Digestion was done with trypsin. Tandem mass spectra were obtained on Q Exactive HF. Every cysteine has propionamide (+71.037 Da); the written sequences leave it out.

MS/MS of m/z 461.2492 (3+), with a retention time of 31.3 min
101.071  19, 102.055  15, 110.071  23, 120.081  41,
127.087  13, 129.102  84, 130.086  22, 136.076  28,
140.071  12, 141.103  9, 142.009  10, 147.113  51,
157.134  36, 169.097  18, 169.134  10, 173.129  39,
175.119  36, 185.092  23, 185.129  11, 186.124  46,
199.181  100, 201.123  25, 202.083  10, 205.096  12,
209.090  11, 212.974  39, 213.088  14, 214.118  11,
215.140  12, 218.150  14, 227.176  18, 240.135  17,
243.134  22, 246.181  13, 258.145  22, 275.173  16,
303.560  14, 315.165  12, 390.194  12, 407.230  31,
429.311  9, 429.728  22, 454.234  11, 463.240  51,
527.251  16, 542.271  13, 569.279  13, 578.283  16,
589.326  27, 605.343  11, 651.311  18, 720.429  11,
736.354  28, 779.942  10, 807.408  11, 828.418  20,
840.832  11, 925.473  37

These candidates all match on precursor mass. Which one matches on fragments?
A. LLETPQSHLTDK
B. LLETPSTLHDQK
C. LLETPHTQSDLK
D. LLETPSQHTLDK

Selected: B, LLETPSTLHDQK.

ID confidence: very strong, 99%
Peak assignments:
mz,ion
101.071,immonium Q
102.055,immonium E
110.071,immonium H
129.102,y1-18
130.086,y1-17
147.113,y1
199.181,a2
227.176,b2
258.145,y2-17
275.173,y2
390.194,y3
454.234,y8-18^2+
463.240,y8^2+
527.251,y4
569.279,y10-18^2+
578.283,y10^2+
651.311,int. PSTLHD
828.418,y7
925.473,y8